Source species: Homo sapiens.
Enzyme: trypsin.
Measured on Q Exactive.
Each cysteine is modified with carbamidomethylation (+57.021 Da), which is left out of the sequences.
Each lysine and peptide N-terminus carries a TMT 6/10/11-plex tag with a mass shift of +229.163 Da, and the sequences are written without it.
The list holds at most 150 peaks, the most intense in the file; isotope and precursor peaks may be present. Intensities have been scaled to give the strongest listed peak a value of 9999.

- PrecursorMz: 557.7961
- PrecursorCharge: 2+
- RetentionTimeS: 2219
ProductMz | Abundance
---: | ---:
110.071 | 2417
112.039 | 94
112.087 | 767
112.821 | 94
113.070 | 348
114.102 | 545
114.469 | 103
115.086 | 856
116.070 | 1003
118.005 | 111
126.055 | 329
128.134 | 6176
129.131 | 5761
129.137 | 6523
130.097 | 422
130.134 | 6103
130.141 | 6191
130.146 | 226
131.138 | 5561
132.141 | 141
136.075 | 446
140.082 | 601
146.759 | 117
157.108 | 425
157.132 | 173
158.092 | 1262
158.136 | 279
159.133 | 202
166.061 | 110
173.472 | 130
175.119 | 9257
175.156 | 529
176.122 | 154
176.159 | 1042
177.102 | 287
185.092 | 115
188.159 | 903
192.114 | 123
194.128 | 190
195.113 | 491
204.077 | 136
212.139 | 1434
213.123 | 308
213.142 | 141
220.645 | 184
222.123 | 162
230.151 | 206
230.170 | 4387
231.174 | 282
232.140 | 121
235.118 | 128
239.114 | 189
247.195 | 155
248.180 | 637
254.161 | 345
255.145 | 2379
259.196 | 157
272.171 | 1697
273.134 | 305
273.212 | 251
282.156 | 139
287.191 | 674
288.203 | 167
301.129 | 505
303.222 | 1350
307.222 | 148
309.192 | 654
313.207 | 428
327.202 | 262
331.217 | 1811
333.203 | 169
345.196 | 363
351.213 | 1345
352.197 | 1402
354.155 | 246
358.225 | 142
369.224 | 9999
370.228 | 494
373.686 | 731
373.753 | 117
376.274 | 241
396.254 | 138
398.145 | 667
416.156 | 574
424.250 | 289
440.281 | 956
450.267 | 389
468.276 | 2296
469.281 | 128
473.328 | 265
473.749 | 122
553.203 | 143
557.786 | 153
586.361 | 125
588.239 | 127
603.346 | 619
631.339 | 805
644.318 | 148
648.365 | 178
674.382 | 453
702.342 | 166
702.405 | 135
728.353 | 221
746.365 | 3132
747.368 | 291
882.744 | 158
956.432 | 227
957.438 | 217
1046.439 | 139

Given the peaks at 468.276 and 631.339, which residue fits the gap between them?
The difference is 163.063, which corresponds to tyrosine (Y), residue mass 163.063.

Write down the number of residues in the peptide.
The peptide has 7 residues.

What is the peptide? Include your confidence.
#1 THYDPPR - 0.99

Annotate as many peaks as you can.
175.12: y1
272.17: y2
369.22: y3
331.22: b1
468.28: b2
631.34: b3
746.37: b4
373.69: b4^2
157.11: y1-18
158.09: y1-17
254.16: y2-18
255.15: y2-17
351.21: y3-18
352.20: y3-17
450.27: b2-18
728.35: b4-18
303.22: a1
440.28: a2
603.35: a3
195.11: int(PP)
273.13: int(HY-28)
301.13: int(HY)
416.16: int(HYD)
110.07: imm H
112.09: imm R-17
136.08: imm Y
230.17: whole tag
128.13: reporter ion
129.13: reporter ion
129.14: reporter ion
130.13: reporter ion
130.14: reporter ion
130.15: reporter ion
131.14: reporter ion
132.14: reporter ion 13C
176.12: y1 13C
231.17: whole tag 13C
370.23: y3 13C
469.28: b2 13C
747.37: b4 13C

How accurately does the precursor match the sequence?
The m/z calculates to 557.7958, so the error is +0.6 ppm.

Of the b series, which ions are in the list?
b1, b2, b3 and b4.